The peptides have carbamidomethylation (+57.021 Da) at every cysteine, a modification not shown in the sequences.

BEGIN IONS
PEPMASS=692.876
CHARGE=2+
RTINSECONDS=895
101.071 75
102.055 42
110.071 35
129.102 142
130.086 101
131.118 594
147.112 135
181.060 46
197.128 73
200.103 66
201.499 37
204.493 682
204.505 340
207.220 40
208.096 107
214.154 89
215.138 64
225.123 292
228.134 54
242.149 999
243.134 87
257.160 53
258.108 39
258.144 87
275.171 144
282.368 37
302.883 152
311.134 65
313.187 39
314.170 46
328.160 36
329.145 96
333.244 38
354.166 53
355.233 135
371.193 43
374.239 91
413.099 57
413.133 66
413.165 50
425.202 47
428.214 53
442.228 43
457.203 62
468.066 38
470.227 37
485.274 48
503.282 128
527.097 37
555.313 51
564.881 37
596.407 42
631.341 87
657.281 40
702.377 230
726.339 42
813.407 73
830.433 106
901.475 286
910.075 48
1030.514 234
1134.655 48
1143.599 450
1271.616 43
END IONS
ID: LQLEAQAQEVQK
How sure: almost certain, 99%
Competing matches: none close
Mods: none
Chemical formula: C59H101N17O21
Intensity explained: 62%
From protein: Small ribosomal subunit protein mS26 (Mrps26, Q80ZS3)
Position in protein: 124-135
Order not fixed by the main ion series: L1-Q2
Ion assignments: 242.149: b2+, 1143.599: y10+, 225.123: b2-NH3+, 901.475: y8+, 1030.514: y9+, 702.377: y6+, 275.171: y2+, 129.102: y1-H2O+, 147.112: y1+, 355.233: b3+, 503.282: y4+, 830.433: y7+, 130.086: y1-NH3+, 329.145: int EAQ, 374.239: y3+, 214.154: a2+, 631.341: y5+, 258.144: y2-NH3+, 243.134: int LE, 101.071: imm Q, 813.407: y7-NH3+, 200.103: int AQ, 311.134: int EAQ-H2O, 215.138: int LE-CO, 457.203: int QAQE, 228.134: int VQ, 257.160: y2-H2O+, 428.214: int AQEV, 555.313: b5+, 485.274: y4-H2O+, 314.170: int LEA, 442.228: int QLEA, 371.193: int QLE, 102.055: imm E, 258.108: int QE, 328.160: int QAQ

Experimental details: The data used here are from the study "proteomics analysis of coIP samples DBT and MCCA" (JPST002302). Organism(s): Mus musculus. The protein sample was treated with trypsin for digestion. The instrument was Q Exactive, and the fragmentation method was HCD.